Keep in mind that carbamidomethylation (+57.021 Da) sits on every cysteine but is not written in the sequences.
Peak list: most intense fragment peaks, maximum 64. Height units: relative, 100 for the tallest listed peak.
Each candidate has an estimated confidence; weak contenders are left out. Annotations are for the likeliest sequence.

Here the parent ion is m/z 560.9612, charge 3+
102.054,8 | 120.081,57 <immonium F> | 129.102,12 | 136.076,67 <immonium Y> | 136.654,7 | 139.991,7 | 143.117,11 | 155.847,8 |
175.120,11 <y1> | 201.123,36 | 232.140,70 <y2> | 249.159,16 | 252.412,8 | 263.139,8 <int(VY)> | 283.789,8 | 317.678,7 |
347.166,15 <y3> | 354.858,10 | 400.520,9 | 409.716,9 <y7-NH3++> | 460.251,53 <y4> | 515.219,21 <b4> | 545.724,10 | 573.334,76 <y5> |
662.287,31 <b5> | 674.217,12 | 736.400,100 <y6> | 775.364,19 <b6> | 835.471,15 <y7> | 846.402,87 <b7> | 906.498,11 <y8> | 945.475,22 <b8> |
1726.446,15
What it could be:
1. QRDDFIAVYLLDGR, 99%
Modified residues: none; Mass error: -0.8 ppm; Intensity explained: 78%; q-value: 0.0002; Neutral mass: 1679.862 Da

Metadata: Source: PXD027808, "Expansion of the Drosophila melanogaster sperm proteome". Species: Drosophila melanogaster. Conditions of this sample: strain: w1118; material: sperm from seminal vesicles; time: 7 days old; medium: cornmeal medium. The proteins had been digested by trypsin. Instrument of acquisition: Q Exactive.